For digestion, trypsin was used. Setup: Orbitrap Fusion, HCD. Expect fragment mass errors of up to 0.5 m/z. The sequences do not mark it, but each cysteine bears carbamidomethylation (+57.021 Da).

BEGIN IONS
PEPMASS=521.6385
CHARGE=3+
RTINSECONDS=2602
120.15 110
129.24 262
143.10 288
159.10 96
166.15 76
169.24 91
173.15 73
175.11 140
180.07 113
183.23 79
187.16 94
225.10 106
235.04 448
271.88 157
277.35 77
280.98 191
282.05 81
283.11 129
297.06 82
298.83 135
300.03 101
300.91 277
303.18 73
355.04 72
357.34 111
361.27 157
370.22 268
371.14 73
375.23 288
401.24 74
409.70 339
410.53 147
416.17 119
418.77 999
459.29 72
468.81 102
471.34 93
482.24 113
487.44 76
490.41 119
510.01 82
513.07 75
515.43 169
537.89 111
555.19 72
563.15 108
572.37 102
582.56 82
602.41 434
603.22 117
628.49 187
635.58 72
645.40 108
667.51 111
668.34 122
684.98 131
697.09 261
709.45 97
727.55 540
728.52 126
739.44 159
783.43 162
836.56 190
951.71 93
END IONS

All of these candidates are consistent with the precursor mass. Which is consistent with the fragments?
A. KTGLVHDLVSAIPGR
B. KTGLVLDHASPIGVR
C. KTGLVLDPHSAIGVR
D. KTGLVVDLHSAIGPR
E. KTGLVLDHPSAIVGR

Option C, KTGLVLDPHSAIGVR. Matching the b and y ions to the spectrum gives 6 for A, 10 for B, 13 for C, 9 for D and 10 for E.

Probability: 0.99
Fragment ions: 175.11 y1 | 166.15 y3++ | 515.43 y5 | 602.41 y6 | 739.44 y7 | 370.22 y7++ | 836.56 y8 | 418.77 y8++ | 582.56 y11++ | 667.51 y13++ | 727.55 b7 | 645.40 b13++ | 409.70 y8-H2O++ | 471.34 a5 | 603.22 y6 M+1 | 728.52 b7 M+1